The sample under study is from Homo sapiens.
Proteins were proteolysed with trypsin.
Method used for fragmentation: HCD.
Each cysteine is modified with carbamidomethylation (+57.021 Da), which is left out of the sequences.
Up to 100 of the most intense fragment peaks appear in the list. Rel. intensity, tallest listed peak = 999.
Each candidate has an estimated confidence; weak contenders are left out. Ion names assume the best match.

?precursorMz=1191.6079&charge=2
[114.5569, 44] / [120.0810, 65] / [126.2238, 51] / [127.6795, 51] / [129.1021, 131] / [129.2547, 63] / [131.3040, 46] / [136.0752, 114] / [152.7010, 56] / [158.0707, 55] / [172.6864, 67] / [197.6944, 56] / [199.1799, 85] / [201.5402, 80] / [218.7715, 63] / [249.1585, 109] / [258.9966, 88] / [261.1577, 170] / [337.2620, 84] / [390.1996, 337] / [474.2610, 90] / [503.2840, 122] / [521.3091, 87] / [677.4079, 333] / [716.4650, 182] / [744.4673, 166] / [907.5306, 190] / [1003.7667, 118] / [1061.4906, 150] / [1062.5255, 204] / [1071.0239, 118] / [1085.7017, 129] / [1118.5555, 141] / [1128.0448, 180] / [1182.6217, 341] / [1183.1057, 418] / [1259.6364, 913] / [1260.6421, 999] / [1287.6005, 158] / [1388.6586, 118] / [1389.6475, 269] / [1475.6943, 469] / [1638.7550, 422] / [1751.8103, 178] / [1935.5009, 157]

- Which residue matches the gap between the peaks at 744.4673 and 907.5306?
  The gap equals 163.0633 and corresponds to tyrosine (Y), which has a residue mass of 163.0633.

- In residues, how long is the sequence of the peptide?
  19 residues.

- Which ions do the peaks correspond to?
  120.0810 = immonium F | 129.1021 = y1-H2O | 136.0752 = immonium Y | 261.1577 = y2 | 337.2620 = b3-H2O | 390.1996 = internal LEF | 503.2840 = internal ILEF | 521.3091 = y4 | 677.4079 = y5 | 716.4650 = a6 | 744.4673 = b6 | 907.5306 = b7 | 1062.5255 = y17-NH3++ | 1071.0239 = y17++ | 1118.5555 = b18++ | 1182.6217 = b10 | 1183.1057 = precursor-NH3++ | 1287.6005 = y10 | 1388.6586 = y11 | 1475.6943 = y12 | 1638.7550 = y13 | 1751.8103 = y14

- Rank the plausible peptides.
  - KILEFLYSTSYNMDRFINK [0.99]

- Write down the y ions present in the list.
  y2, y4, y5, y10, y11, y12, y13, y14 and y17.

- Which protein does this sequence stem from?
  11-beta-hydroxysteroid dehydrogenase 1 (HSD11B1, P28845), residues 274 to 292.

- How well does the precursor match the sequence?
  Referenced to the computed m/z of 1191.6118, the error is -3.2 ppm.

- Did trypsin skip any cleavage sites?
  Uncut after K1 and R15; total 2.